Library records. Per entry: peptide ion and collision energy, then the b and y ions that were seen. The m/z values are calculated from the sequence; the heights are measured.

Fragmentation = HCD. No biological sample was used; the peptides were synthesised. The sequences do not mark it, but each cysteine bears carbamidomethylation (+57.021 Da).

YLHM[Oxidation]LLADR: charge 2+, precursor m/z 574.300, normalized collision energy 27
175.119 = 0.110 <y1+>
277.155 = 0.040 <b2+>
290.146 = 0.020 <y2+>
361.183 = 0.060 <y3+>
414.214 = 0.170 <b3+>
436.226 = 1.000 <y7++>
474.267 = 0.070 <y4+>
492.768 = 0.140 <y8++>
561.249 = 0.040 <b4+>
587.351 = 0.140 <y5+>
674.333 = 0.030 <b5+>
734.387 = 0.200 <y6+>
787.417 = 0.030 <b6+>
871.445 = 0.140 <y7+>
973.481 = 0.030 <b8+>

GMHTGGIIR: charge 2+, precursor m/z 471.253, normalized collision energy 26
175.119 = 0.090 <y1+>
189.069 = 0.030 <b2+>
288.203 = 0.010 <y2+>
326.128 = 0.290 <b3+>
377.222 = 1.000 <y7++>
427.176 = 0.120 <b4+>
442.742 = 0.060 <y8++>
458.309 = 0.050 <y4+>
484.197 = 0.010 <b5+>
515.330 = 0.410 <y5+>
616.378 = 0.690 <y6+>
654.303 = 0.030 <b7+>
753.437 = 0.160 <y7+>
767.387 = 0.020 <b8+>

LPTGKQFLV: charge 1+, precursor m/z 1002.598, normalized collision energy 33
211.144 = 0.230 <b2+>
312.192 = 0.260 <b3+>
369.213 = 0.160 <b4+>
497.308 = 0.750 <b5+>
625.367 = 0.620 <b6+>
634.392 = 0.110 <y5+>
691.414 = 0.120 <y6+>
772.435 = 1.000 <b7+>
885.519 = 0.590 <b8+>
889.514 = 0.270 <y8+>

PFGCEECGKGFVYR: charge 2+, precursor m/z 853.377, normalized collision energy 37
175.119 = 0.630 <y1+>
245.128 = 0.340 <b2+>
302.150 = 0.430 <b3+>
338.182 = 0.260 <y2+>
437.251 = 0.250 <y3+>
584.319 = 0.070 <y4+>
641.341 = 1.000 <y5+>
702.805 = 0.130 <y11++>
731.316 = 0.230 <y12++>
769.436 = 0.140 <y6+>
804.850 = 0.110 <y13++>
826.457 = 0.530 <y7+>
986.488 = 0.940 <y8+>
1115.530 = 0.660 <y9+>
1244.573 = 0.460 <y10+>
1404.604 = 0.110 <y11+>
1461.625 = 0.780 <y12+>
1608.693 = 0.150 <y13+>

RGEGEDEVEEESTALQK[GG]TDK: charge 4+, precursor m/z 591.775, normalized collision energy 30
147.113 = 0.250 <y1+>
262.140 = 0.050 <y2+>
343.172 = 0.080 <b3+>
363.187 = 0.120 <y3+>
387.157 = 0.050 <b7++>
400.194 = 0.130 <b4+>
423.738 = 0.060 <y6++>
459.256 = 0.060 <y7++>
509.780 = 0.070 <y8++>
529.237 = 0.300 <b5+>
553.296 = 0.080 <y9++>
605.325 = 0.210 <y4+>
617.817 = 0.120 <y10++>
644.263 = 0.470 <b6+>
682.339 = 0.120 <y11++>
733.384 = 0.300 <y5+>
746.860 = 0.200 <y12++>
773.306 = 1.000 <b7+>
796.394 = 0.090 <y13++>
846.468 = 0.330 <y6+>
917.505 = 0.210 <y7+>
1018.553 = 0.110 <y8+>
1105.585 = 0.130 <y9+>

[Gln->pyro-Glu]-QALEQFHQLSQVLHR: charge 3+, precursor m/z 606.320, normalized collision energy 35
175.119 = 0.660 <y1+>
183.076 = 0.090 <b2+>
296.160 = 0.450 <b3+>
312.178 = 0.460 <y2+>
370.214 = 0.120 <y6++>
425.203 = 0.180 <b4+>
425.262 = 1.000 <y3+>
524.330 = 0.740 <y4+>
559.315 = 0.750 <y9++>
632.849 = 0.380 <y10++>
652.389 = 0.460 <y5+>
696.878 = 0.280 <y11++>
739.421 = 0.950 <y6+>
753.391 = 0.120 <b13++>
761.400 = 0.510 <y12++>
817.942 = 0.110 <y13++>
852.505 = 0.530 <y7+>
965.448 = 0.380 <b8+>
980.564 = 0.600 <y8+>
1078.532 = 0.160 <b9+>
1117.623 = 0.140 <y9+>
1165.564 = 0.100 <b10+>

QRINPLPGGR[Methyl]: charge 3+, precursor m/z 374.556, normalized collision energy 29
189.135 = 0.050 <y1+>
200.619 = 0.040 <y4++>
256.651 = 0.100 <b4++>
285.167 = 0.020 <b2+>
303.178 = 0.040 <y3+>
305.177 = 0.070 <b5++>
398.251 = 0.020 <b3+>
400.230 = 0.850 <y4+>
467.267 = 0.010 <b9++>
512.294 = 1.000 <b4+>
609.347 = 0.010 <b5+>
722.431 = 0.010 <b6+>

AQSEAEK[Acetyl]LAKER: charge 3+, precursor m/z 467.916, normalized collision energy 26
175.119 = 0.020 <y1+>
200.103 = 0.150 <b2+>
287.135 = 0.010 <b3+>
304.162 = 0.020 <y2+>
393.745 = 0.030 <y6++>
432.257 = 0.020 <y3+>
450.227 = 0.020 <b8++>
458.267 = 0.040 <y7++>
493.785 = 0.150 <y8++>
503.294 = 0.050 <y4+>
549.793 = 0.020 <b10++>
558.306 = 0.110 <y9++>
601.822 = 1.000 <y10++>
616.378 = 0.050 <y5+>
665.852 = 0.010 <y11++>
786.483 = 0.030 <y6+>
915.526 = 0.020 <y7+>
986.563 = 0.030 <y8+>

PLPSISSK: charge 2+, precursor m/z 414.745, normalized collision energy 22
211.144 = 0.330 <b2+>
309.676 = 0.130 <y6++>
321.177 = 0.010 <y3+>
366.219 = 0.020 <y7++>
521.293 = 0.020 <y5+>
618.346 = 1.000 <y6+>
731.430 = 0.040 <y7+>

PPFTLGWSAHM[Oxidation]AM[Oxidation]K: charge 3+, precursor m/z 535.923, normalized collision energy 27
147.113 = 0.300 <y1+>
325.143 = 0.200 <y5++>
360.662 = 0.200 <y6++>
404.178 = 0.200 <y7++>
512.221 = 0.200 <y4+>
525.728 = 0.100 <y9++>
547.775 = 0.200 <b10++>
556.313 = 0.100 <b5+>
582.270 = 0.200 <y10++>
613.334 = 0.300 <b6+>
621.292 = 0.200 <b11++>
632.794 = 0.400 <y11++>
649.280 = 0.300 <y5+>
656.811 = 0.200 <b12++>
706.328 = 0.300 <y12++>
720.317 = 0.200 <y6+>
730.328 = 0.300 <b13++>
754.855 = 1.000 <y13++>
799.414 = 0.100 <b7+>
807.349 = 0.200 <y7+>
957.483 = 0.200 <b9+>

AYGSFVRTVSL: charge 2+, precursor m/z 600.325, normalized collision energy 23
132.102 = 0.090 <y1+>
219.134 = 0.610 <y2+>
235.108 = 0.470 <b2+>
292.129 = 0.150 <b3+>
318.202 = 0.020 <y3+>
379.161 = 0.090 <b4+>
411.248 = 0.020 <y7++>
419.250 = 0.020 <y4+>
441.727 = 0.050 <b8++>
483.274 = 0.040 <y9++>
491.261 = 0.060 <b9++>
526.230 = 0.020 <b5+>
534.777 = 0.110 <b10++>
564.806 = 0.110 <y10++>
575.351 = 0.190 <y5+>
625.298 = 0.030 <b6+>
674.420 = 0.230 <y6+>
781.399 = 0.040 <b7+>
821.488 = 0.260 <y7+>
882.447 = 0.070 <b8+>
908.520 = 0.170 <y8+>
965.541 = 1.000 <y9+>
981.515 = 0.470 <b9+>
1068.547 = 0.070 <b10+>
1128.605 = 0.010 <y10+>

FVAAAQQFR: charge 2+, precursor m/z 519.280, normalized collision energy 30
175.119 = 0.030 <y1+>
247.144 = 0.330 <b2+>
318.181 = 0.130 <b3+>
322.187 = 0.030 <y2+>
325.174 = 0.020 <y5++>
360.693 = 0.010 <y6++>
389.218 = 0.030 <b4+>
396.212 = 0.030 <y7++>
450.246 = 0.050 <y3+>
578.305 = 0.110 <y4+>
649.342 = 0.220 <y5+>
720.379 = 0.250 <y6+>
791.416 = 1.000 <y7+>
890.484 = 0.040 <y8+>

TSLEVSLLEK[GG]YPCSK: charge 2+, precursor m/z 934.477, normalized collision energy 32
147.113 = 0.020 <y1+>
189.087 = 0.100 <b2+>
234.145 = 0.060 <y2+>
302.171 = 0.080 <b3+>
394.175 = 0.090 <y3+>
431.214 = 0.270 <b4+>
491.228 = 1.000 <y4+>
530.282 = 0.050 <b5+>
569.782 = 0.010 <y8++>
617.314 = 0.040 <b6+>
626.324 = 0.010 <y9++>
654.292 = 0.330 <y5+>
730.398 = 0.020 <b7+>
843.482 = 0.020 <b8+>
896.429 = 0.180 <y6+>
1025.472 = 0.300 <y7+>
1138.556 = 0.310 <y8+>
1251.640 = 0.140 <y9+>
1338.672 = 0.410 <y10+>
1437.741 = 0.120 <y11+>
1566.783 = 0.050 <y12+>